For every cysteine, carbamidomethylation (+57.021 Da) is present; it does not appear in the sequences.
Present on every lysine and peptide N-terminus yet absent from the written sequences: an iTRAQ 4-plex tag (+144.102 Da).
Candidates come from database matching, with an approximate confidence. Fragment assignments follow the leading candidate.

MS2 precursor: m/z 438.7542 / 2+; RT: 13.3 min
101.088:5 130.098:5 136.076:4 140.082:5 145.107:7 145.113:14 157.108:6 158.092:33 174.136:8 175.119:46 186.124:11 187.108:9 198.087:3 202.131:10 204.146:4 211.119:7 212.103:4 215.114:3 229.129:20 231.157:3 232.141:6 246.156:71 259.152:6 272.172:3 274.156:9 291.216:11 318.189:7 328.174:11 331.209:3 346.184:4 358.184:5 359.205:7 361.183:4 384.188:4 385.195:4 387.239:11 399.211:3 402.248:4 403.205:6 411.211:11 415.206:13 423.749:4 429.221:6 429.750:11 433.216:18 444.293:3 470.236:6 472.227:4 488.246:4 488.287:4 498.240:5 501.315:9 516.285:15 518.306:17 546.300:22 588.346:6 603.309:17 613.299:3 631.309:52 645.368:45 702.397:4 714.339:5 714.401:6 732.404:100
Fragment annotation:
175.119 y1 +R
331.209 y3 +VG
444.293 y4 +L
501.315 y5 +G
588.346 y6 +S
232.141 b1 +S
433.216 b4 +GSG
546.300 b5 +L
645.368 b6 +V
702.397 b7 +G
157.108 y1-H2O
158.092 y1-NH3
215.114 y2-NH3
358.184 b3-H2O
415.206 b4-H2O
204.146 a1
518.306 a5
429.750 prec-H2O++
Peptide call: SGSGLVGR
Match probability: 0.99
Molecular formula: C33[13C]3H65N12[15N]O12
Calculated mass: 875.4947 Da
Explained intensity: 33%
Cleavages seen: 7 of 7
Organism: Homo sapiens
Order not fixed by the main ion series: none

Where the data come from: The sample analysed here came from Homo sapiens. Sample details: material: brain vessel tissue; groups in itraq mix: control and three intracranial aneurysm subgroups (pooled). Protein cleavage by trypsin. The measurements used LTQ Orbitrap as the mass spectrometer and HCD for fragmentation.